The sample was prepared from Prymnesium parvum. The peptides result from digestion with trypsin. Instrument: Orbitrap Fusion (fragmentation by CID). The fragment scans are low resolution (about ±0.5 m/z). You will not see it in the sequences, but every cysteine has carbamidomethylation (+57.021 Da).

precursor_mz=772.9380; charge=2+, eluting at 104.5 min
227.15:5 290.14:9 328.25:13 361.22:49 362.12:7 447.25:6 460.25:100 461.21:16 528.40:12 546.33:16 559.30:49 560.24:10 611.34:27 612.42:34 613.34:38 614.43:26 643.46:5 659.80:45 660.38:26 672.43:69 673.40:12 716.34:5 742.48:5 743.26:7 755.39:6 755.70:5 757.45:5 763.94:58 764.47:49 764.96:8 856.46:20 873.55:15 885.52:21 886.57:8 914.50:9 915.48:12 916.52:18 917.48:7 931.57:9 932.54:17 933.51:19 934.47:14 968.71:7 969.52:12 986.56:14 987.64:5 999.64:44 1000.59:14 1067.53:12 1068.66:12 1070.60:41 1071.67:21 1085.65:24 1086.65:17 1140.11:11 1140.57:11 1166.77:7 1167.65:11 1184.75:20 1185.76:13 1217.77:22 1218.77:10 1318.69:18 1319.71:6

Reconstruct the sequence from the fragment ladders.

The precursor appears at m/z 772.9380 with charge 2+; its neutral mass is 1543.861 Da.

y ladder, starting at 19.018 for water plus a proton, read from the C-terminus:
y2 290.14: +271.12 = perhaps D + R (order unknown)
y3 361.22: +71.08 = A
y4 460.25: +99.03 = V
y5 559.30: +99.05 = V
y6 672.43: +113.13 = L/I
y8 885.52: +213.09 = perhaps G + R, or N + V (order unknown)
y9 999.64: +114.12 = N
y10 1070.60: +70.96 = A
y11 1217.77: +147.17 = F
y12 1318.69: +100.92 = T
Remaining mass between the last y ion and MH+: 226.18 = perhaps E + P, or L/I + L/I (order unknown)

b ions, from the N-terminus, starting at a proton (1.007):
b2 227.15: +226.14 = perhaps E + P, or L/I + L/I (order unknown)
b3 328.25: +101.10 = T
b5 546.33: +218.08 = perhaps A + F, or A + M(+15.99), or M + S (order unknown)
b6 660.38: +114.05 = N
b8 873.55: +213.17 = perhaps G + R, or N + V (order unknown)
b9 986.56: +113.01 = L/I
b10 1085.65: +99.09 = V
b11 1184.75: +99.10 = V
Delta (MH+ - H2O - last b): 342.11 = perhaps R + W (order unknown)

That gives <gap 226.14>TFAN<gap 213.17>LVVA<gap 271.12>; these steps do not settle the rest. L is written for L/I.

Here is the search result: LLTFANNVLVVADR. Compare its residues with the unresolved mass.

Gap 226.14 -> LL (226.168)
Gap 213.17 -> NV (213.111)
Gap 271.12 -> DR (271.128)
Peptide mass: 1543.872 Da (calculated).

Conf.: 99%
Annotated peaks: 290.14: y(2), 361.22: y(3), 460.25: y(4), 559.30: y(5), 672.43: y(6), 885.52: y(8), 999.64: y(9), 1070.60: y(10), 1217.77: y(11), 1318.69: y(12), 659.80: y(12)(2+), 716.34: y(13)(2+), 227.15: b(2), 328.25: b(3), 546.33: b(5), 660.38: b(6), 873.55: b(8), 986.56: b(9), 1085.65: b(10), 1184.75: b(11), 528.40: b(5)-18, 643.46: b(6)-17, 757.45: b(7)-17, 856.46: b(8)-17, 968.71: b(9)-18, 969.52: b(9)-17, 1166.77: b(11)-18, 1167.65: b(11)-17, 447.25: a(4), 763.94: parent-18(2+), 362.12: y(3) M+1, 461.21: y(4) M+1, 560.24: y(5) M+1, 673.40: y(6) M+1, 886.57: y(8) M+1, 987.64: b(9) M+1, 1000.59: y(9) M+1, 1071.67: y(10) M+1, 1086.65: b(10) M+1, 1185.76: b(11) M+1, 1218.77: y(11) M+1, 1319.71: y(12) M+1